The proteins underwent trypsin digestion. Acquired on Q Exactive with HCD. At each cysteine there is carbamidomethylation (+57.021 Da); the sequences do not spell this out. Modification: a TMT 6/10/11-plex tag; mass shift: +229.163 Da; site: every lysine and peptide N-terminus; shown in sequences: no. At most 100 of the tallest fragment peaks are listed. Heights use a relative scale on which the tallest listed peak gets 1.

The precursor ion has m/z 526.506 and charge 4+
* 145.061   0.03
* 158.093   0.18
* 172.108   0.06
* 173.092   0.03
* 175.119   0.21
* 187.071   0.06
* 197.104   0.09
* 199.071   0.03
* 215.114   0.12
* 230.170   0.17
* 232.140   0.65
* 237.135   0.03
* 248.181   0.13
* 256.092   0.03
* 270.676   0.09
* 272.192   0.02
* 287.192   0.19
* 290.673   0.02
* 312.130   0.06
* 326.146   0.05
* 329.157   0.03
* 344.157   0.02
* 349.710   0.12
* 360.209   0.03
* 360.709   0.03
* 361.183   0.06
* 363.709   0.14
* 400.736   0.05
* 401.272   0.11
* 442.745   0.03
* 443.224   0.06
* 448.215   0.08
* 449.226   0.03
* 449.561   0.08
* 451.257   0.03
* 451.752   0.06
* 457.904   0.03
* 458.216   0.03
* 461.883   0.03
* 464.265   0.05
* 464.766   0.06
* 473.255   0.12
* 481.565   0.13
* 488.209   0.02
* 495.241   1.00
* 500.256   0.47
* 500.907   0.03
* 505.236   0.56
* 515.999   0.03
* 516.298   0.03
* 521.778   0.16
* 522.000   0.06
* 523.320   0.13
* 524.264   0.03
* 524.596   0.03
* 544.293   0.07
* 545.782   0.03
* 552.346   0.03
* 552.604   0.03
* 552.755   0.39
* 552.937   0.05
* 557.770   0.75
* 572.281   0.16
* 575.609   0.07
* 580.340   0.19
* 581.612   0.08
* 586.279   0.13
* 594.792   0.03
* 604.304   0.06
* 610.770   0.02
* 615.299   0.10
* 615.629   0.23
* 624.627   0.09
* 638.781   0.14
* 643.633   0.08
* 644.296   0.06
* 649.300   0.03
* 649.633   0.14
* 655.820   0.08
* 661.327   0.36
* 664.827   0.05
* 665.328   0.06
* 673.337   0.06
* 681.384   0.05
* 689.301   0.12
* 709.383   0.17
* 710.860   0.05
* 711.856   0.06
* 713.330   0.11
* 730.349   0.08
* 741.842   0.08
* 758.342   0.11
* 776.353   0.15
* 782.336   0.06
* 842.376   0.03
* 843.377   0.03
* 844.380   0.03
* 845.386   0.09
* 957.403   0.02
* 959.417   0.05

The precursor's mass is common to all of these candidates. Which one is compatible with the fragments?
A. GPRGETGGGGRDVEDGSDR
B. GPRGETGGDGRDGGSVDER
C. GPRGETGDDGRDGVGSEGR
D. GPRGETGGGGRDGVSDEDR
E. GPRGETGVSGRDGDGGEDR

Result: C, GPRGETGDDGRDGVGSEGR. b and y ions with a match: 9 for A, 9 for B, 26 for C, 9 for D and 11 for E.

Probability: 99%
Ions assigned:
- 145.061: GS internal
- 158.093: y1-NH3
- 175.119: y1
- 187.071: GE internal
- 215.114: y2-NH3
- 230.170: intact tag
- 232.140: y2
- 270.676: b3^2+
- 287.192: b1
- 290.673: b4-NH3^2+
- 329.157: DGR internal
- 344.157: y3-NH3
- 361.183: y3
- 363.709: b5^2+
- 442.745: b7^2+
- 443.224: b11^3+
- 448.215: y4
- 458.216: y9-NH3^2+
- 481.565: b12^3+
- 488.209: y5-NH3
- 495.241: y10^2+
- 500.256: b8^2+
- 505.236: y5
- 522.000: parent-H2O^4+
- 523.320: b3-NH3
- 552.604: b15^3+
- 552.755: y11^2+
- 552.937: b15^3+ 13C
- 557.770: b9^2+
- 580.340: b4-NH3
- 581.612: b16^3+
- 586.279: b10^2+
- 604.304: y6
- 624.627: b17^3+
- 638.781: y13^2+
- 643.633: b18^3+
- 644.296: y7-NH3
- 655.820: b11-NH3^2+
- 661.327: y7
- 689.301: y14^2+
- 709.383: b5-NH3
- 713.330: b12-NH3^2+
- 741.842: b13-NH3^2+
- 758.342: y8-H2O
- 776.353: y8
- 782.336: y16^2+